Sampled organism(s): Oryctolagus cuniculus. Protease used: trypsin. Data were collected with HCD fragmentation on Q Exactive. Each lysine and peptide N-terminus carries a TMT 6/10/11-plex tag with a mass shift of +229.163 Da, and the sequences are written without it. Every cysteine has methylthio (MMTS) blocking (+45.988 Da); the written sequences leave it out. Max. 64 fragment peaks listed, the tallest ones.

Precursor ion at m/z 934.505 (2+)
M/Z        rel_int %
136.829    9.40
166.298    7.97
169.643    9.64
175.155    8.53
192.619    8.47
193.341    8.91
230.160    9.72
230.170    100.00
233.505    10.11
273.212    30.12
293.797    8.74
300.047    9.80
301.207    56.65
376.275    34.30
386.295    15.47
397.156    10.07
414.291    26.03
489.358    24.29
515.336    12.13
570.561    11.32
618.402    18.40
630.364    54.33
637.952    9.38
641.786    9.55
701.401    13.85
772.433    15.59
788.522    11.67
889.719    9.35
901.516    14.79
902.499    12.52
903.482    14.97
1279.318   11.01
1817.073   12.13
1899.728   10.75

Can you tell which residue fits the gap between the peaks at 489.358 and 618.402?
It works out to 129.044, which fits glutamate (E) (residue mass 129.043).

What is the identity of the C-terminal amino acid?
That is lysine (K).

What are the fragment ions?
376.275 is y1; 489.358 is y2; 618.402 is y3; 301.207 is b1; 414.291 is b2; 515.336 is b3; 630.364 is b4; 701.401 is b5; 772.433 is b6; 903.482 is b7; 901.516 is y6-CH4SO; 273.212 is a1; 386.295 is a2; 902.499 is p-CH4SO++; 230.170 is whole tag

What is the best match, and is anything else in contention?
AITDAAMM[+15.9949]AEELK - 95%

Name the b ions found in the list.
b1, b2, b3, b4, b5, b6 and b7.

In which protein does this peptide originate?
Myosin heavy chain, skeletal muscle (Fragments) (P02562), residues 907 to 919; the same sequence is also encoded elsewhere (other genes: 10).

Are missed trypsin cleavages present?
None present.